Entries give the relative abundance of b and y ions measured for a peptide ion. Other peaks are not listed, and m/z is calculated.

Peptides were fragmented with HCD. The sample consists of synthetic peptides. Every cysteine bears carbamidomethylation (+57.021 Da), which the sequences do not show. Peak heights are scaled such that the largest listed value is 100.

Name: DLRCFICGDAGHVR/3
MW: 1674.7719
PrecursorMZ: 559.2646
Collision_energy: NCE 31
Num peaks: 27
175.119 20 y1
206.127 6 y3++
229.118 7 b2
234.638 6 y4++
270.156 24 y5++
274.187 10 y2
327.670 3 y6++
346.663 10 b5++
356.180 12 y7++
385.219 5 b3
403.205 5 b6++
411.246 9 y3
436.196 38 y8++
468.268 38 y4
483.220 3 b7++
539.305 60 y5
545.250 16 b4
654.332 26 y6
692.318 97 b5
711.353 87 y7
724.338 11 y12++
805.403 74 b6
871.384 100 y8
965.433 5 b7
984.468 3 y9
1022.455 2 b8
1137.482 11 b9

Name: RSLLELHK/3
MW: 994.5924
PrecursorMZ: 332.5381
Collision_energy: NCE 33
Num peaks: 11
142.589 2 y2++
147.113 35 y1
244.140 60 b2
284.172 43 y2
357.224 100 b3
397.256 11 y3
470.309 23 b4
526.298 14 y4
599.351 11 b5
639.382 3 y5
712.435 2 b6

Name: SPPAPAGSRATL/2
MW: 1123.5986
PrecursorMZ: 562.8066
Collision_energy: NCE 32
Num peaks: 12
185.092 34 b2
282.145 19 b3
353.182 25 b4
386.719 24 y8++
422.238 2 y9++
470.764 7 y10++
519.291 51 y11++
604.341 6 y6
675.378 6 y7
772.431 85 y8
843.468 17 y9
940.521 100 y10

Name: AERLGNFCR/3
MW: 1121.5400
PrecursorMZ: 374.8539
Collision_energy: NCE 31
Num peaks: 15
175.119 54 y1
179.098 7 b3++
201.087 8 b2
241.613 7 y3++
335.150 100 y2
357.188 42 b3
461.737 55 y7++
470.272 6 b4
482.218 72 y3
526.259 82 y8++
527.294 41 b5
596.261 17 y4
641.337 44 b6
653.282 24 y5
766.366 21 y6